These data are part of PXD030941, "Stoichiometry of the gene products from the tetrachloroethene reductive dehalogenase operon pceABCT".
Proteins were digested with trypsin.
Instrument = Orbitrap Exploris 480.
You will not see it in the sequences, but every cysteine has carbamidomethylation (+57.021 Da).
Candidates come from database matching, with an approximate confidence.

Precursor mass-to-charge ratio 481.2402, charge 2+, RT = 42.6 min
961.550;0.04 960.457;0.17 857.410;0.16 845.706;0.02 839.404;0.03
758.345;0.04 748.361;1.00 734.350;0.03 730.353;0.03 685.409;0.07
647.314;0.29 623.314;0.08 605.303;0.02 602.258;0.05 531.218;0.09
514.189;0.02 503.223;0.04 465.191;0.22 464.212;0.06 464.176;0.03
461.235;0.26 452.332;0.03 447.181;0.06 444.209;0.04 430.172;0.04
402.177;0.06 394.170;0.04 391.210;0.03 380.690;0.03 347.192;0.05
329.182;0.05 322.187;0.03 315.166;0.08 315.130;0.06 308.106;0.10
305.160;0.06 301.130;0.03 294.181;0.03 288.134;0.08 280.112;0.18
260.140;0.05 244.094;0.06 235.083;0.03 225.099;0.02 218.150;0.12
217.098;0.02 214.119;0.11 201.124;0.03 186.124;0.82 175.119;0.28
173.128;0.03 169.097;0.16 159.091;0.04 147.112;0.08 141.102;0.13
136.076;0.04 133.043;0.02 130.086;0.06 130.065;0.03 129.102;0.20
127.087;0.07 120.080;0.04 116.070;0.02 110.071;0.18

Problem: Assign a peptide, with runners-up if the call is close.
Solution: NVTWNEAK [firm, 99%]

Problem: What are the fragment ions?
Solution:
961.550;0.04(unassigned) 960.457;0.17(unassigned) 857.410;0.16(unassigned) 845.706;0.02(unassigned) 839.404;0.03(unassigned)
758.345;0.04(unassigned) 748.361;1.00(y6) 734.350;0.03(unassigned) 730.353;0.03(y6-H2O) 685.409;0.07(unassigned)
647.314;0.29(y5) 623.314;0.08(unassigned) 605.303;0.02(unassigned) 602.258;0.05(unassigned) 531.218;0.09(internal-TWNE)
514.189;0.02(unassigned) 503.223;0.04(unassigned) 465.191;0.22(unassigned) 464.212;0.06(unassigned) 464.176;0.03(unassigned)
461.235;0.26(y4) 452.332;0.03(unassigned) 447.181;0.06(unassigned) 444.209;0.04(y4-NH3) 430.172;0.04(internal-WNE)
402.177;0.06(internal-TWN) 394.170;0.04(unassigned) 391.210;0.03(unassigned) 380.690;0.03(unassigned) 347.192;0.05(y3)
329.182;0.05(y3-H2O) 322.187;0.03(unassigned) 315.166;0.08(b3) 315.130;0.06(internal-NEA) 308.106;0.10(unassigned)
305.160;0.06(unassigned) 301.130;0.03(internal-WN) 294.181;0.03(unassigned) 288.134;0.08(internal-TW) 280.112;0.18(unassigned)
260.140;0.05(internal-TW-CO) 244.094;0.06(internal-NE) 235.083;0.03(unassigned) 225.099;0.02(unassigned) 218.150;0.12(y2)
217.098;0.02(unassigned) 214.119;0.11(b2) 201.124;0.03(y2-NH3) 186.124;0.82(a2) 175.119;0.28(unassigned)
173.128;0.03(unassigned) 169.097;0.16(unassigned) 159.091;0.04(imm(W)) 147.112;0.08(y1) 141.102;0.13(unassigned)
136.076;0.04(unassigned) 133.043;0.02(unassigned) 130.086;0.06(y1-NH3) 130.065;0.03(unassigned) 129.102;0.20(y1-H2O)
127.087;0.07(unassigned) 120.080;0.04(unassigned) 116.070;0.02(unassigned) 110.071;0.18(unassigned)

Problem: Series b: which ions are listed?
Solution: b2 and b3.

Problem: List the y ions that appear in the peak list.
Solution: y1, y2, y3, y4, y5 and y6.

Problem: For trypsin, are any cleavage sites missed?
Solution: No missed cleavages.